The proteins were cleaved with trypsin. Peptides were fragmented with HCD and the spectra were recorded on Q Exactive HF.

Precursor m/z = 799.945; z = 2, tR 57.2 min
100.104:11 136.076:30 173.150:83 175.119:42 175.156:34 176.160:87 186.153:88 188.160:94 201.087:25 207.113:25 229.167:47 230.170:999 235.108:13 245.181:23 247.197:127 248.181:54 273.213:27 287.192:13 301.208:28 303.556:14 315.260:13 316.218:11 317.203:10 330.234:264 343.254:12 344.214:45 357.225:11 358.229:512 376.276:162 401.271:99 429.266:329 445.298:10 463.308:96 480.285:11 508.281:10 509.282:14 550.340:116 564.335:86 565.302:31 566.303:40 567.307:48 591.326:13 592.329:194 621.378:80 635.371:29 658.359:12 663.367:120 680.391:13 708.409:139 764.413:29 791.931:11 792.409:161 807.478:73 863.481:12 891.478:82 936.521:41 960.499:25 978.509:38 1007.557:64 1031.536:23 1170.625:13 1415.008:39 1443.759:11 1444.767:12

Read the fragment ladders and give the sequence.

In neutral form, the 2+ precursor at m/z 799.945 has a mass of 1597.875 Da.

The y ladder begins at 19.018 (water plus a proton) and is read from the C-terminus:
y1 376.276: +357.258 = K(+229.16)
y2 463.308: +87.032 = S
y3 550.340: +87.032 = S
y4 621.378: +71.038 = A
y5 708.409: +87.031 = S
y6 807.478: +99.069 = V
y7 936.521: +129.043 = E
y8 1007.557: +71.036 = A
y9 1170.625: +163.068 = Y
Subtracting the last y ion from MH+: 428.26 = possibly A + Q, after taking off the terminal +229.16

The b ladder begins at 1.007 (a proton) and is read from the N-terminus:
b1 358.229: +357.222 = Q with the terminal +229.16
b2 429.266: +71.037 = A
b3 592.329: +163.063 = Y
b4 663.367: +71.038 = A
b5 792.409: +129.042 = E
b6 891.478: +99.069 = V
b7 978.509: +87.031 = S

Match: (tmt)-QAYAEVSASSK(tmt), calculated mass 1597.872 Da.

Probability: 99%
Matched peaks: 376.276: y1+ | 463.308: y2+ | 550.340: y3+ | 621.378: y4+ | 708.409: y5+ | 807.478: y6+ | 936.521: y7+ | 1007.557: y8+ | 1170.625: y9+ | 358.229: b1+ | 429.266: b2+ | 592.329: b3+ | 663.367: b4+ | 792.409: b5+ | 891.478: b6+ | 978.509: b7+ | 445.298: y2-H2O+ | 960.499: b7-H2O+ | 1031.536: b8-H2O+ | 330.234: a1+ | 401.271: a2+ | 564.335: a3+ | 635.371: a4+ | 764.413: a5+ | 863.481: a6+ | 201.087: int(AE) | 207.113: int(AY-CO) | 235.108: int(AY) | 136.076: immonium Y | 230.170: intact tag